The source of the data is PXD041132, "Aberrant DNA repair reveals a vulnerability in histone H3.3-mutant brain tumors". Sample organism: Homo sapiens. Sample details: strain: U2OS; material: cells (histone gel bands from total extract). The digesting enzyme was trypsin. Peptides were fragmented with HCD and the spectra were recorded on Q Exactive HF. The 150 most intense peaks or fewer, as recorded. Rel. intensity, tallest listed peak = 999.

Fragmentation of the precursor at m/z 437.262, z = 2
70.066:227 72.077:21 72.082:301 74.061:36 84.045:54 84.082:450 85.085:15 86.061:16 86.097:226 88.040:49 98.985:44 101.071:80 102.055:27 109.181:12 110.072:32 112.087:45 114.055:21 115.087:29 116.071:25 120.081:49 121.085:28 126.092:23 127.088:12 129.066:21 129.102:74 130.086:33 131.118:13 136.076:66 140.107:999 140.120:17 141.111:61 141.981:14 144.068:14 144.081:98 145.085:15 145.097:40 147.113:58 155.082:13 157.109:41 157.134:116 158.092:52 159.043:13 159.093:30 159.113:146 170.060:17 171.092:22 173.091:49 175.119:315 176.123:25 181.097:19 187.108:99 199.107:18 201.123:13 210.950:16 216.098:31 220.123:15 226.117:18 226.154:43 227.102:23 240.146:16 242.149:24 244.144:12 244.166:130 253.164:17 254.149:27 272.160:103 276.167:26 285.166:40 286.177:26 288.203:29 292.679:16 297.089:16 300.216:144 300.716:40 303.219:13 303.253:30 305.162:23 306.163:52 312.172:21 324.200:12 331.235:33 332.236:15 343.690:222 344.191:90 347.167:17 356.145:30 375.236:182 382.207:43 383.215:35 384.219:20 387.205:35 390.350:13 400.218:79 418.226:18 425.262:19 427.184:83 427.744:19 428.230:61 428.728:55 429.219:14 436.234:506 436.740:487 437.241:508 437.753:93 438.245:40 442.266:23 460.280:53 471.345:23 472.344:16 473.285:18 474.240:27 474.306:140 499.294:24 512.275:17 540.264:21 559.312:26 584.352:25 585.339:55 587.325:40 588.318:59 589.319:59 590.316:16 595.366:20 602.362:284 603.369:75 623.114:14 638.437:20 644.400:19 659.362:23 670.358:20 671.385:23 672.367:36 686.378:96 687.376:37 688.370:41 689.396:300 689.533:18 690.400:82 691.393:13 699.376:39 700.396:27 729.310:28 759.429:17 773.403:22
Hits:
1. K(+56.03)SQVSIR	fairly high, 90%
Formula: C37H68N12O12
Bonds covered: 6 of 6
Organism: Homo sapiens
Order not fixed by the main ion series: none
Peaks accounted for: 175.119 is y1, 72.082 is imm V, 689.396 is y6, 602.362 is y5, 86.097 is imm L/I, 375.236 is y3, 474.306 is y4, 244.166 is a2, 157.134 is a1, 272.160 is b2, 690.400 is y6 isotope, 101.071 is imm Q, 400.218 is b3, 603.369 is y5 isotope, 585.339 is y5-NH3, 84.045 is imm Q-NH3, 158.092 is y1-NH3, 112.087 is imm R-NH3, 382.207 is b3-H2O, 157.109 is y1-H2O, 672.367 is y6-NH3, 288.203 is y2, 254.149 is b2-H2O, 176.123 is y1 isotope, 584.352 is y5-H2O, 499.294 is b4, 671.385 is y6-H2O, 292.679 is y5-H2O++